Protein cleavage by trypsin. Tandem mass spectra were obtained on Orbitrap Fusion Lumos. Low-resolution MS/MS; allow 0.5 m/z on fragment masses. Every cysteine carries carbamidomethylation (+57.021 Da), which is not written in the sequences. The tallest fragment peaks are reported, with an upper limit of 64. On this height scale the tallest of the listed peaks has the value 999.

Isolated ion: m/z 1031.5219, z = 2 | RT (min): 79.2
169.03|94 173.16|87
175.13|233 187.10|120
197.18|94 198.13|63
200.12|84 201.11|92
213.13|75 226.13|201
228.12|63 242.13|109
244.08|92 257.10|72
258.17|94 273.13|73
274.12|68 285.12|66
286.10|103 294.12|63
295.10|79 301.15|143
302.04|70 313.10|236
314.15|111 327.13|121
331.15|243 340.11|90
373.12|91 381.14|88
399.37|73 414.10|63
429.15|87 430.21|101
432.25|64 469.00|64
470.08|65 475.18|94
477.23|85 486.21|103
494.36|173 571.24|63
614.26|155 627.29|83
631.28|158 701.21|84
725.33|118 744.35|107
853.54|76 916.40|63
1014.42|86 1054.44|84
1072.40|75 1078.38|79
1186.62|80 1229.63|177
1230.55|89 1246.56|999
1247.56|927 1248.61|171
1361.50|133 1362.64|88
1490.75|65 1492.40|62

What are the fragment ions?
175.13: y1, 274.12: y2, 494.36: y4, 631.28: y5, 744.35: y6, 1078.38: y9, 1246.56: y11, 1361.50: y12, 1490.75: y13, 244.08: b3, 701.21: b7, 257.10: y2-NH3, 477.23: y4-NH3, 614.26: y5-NH3, 1229.63: y11-NH3, 226.13: b3-H2O, 313.10: b4-H2O, 331.15: b4 or y3, 1230.55: y11-NH3 isotope, 1247.56: y11 isotope, 1362.64: y12 isotope

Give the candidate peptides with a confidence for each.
{"GSVSLKEDPAGNYIHYGVR": 0.99}

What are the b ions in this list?
b3 and b7.

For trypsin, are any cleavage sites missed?
It contains 1, located after K6.

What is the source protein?
Transketolase 2 (tktB, P33570), residues 391 to 409.